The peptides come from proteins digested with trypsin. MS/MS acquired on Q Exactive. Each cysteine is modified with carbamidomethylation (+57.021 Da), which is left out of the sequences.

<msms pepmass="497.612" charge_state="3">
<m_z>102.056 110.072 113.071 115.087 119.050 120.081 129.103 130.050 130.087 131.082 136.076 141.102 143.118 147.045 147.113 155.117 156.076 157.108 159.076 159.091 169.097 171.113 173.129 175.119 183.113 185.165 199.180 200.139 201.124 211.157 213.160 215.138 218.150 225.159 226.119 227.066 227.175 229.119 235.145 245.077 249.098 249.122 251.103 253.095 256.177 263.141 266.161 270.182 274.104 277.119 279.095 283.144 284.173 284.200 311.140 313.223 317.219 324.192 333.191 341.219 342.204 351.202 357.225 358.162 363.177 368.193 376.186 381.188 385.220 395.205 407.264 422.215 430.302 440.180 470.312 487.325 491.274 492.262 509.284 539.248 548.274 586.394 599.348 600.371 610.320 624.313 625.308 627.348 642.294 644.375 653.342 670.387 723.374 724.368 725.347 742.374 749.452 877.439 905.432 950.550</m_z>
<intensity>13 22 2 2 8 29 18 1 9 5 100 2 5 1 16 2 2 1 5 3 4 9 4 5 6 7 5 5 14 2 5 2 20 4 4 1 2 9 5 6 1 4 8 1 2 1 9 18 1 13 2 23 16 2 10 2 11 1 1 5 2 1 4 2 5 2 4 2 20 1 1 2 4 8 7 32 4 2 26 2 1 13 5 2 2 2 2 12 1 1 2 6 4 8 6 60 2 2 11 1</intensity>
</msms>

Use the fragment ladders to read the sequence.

The precursor's neutral mass is 1489.814 Da, given m/z 497.612 and charge 3+.

Reading from the C-terminal end, the y series starts at water plus a proton (19.018):
y1 147.113: +128.095 = K
y2 218.150: +71.037 = A
y3 317.219: +99.069 = V
y4 430.302: +113.083 = L/I
y5 487.325: +57.023 = G
y6 586.394: +99.069 = V
y7 749.452: +163.058 = Y
Final y -> MH+: 741.37 = unidentified residues

The b ions, taken from the N-terminus, build up from a proton (1.007):
b2 256.177: +255.170 = a gap that may be R + V (this step gives no order)
b3 385.220: +129.043 = E
b5 627.348: +242.128 = a gap that may be E + L/I, or K + N (this step gives no order)
b6 742.374: +115.026 = D
b7 905.432: +163.058 = Y

From these steps alone: [gap 255.170]E[gap 242.128]DYVGLVAK. Each L may be isoleucine.

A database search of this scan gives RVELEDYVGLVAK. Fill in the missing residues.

255.170 Da is RV, whose residues add up to 255.170.
242.128 Da is LE, whose residues add up to 242.127.
Calculated mass 1489.814 Da; observed 1489.814 Da.

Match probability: 99%
Fragment matches: {"imm Y": 136.076, "b6": 742.374, "y5": 487.325, "b2-NH3²⁺": 120.081, "b3": 385.220, "y2": 218.150, "y1-H2O": 129.103, "internal-VGL": 270.182, "y1": 147.113, "y2-NH3": 201.124, "imm E": 102.056, "y6": 586.394, "b5": 627.348, "b7": 905.432, "y3": 317.219, "internal-VE": 229.119, "internal-GL": 171.113, "y1-NH3": 130.087, "b6-H2O": 724.368, "internal-LV-CO": 185.165, "internal-ED": 245.077, "b6-NH3": 725.347, "internal-GLVA": 341.219, "internal-YV-CO": 235.145, "y2-H2O": 200.139, "b6-NH3²⁺": 363.177, "a5": 599.348, "internal-LV": 213.160, "internal-GL-CO": 143.118, "y4": 430.302, "a3": 357.225, "b2": 256.177, "internal-LED": 358.162, "b5-NH3": 610.320, "internal-VEL": 342.204, "y7": 749.452, "a7": 877.439, "b3-NH3": 368.193, "internal-VEL-H2O": 324.192, "internal-YV": 263.141, "internal-ED-H2O": 227.066}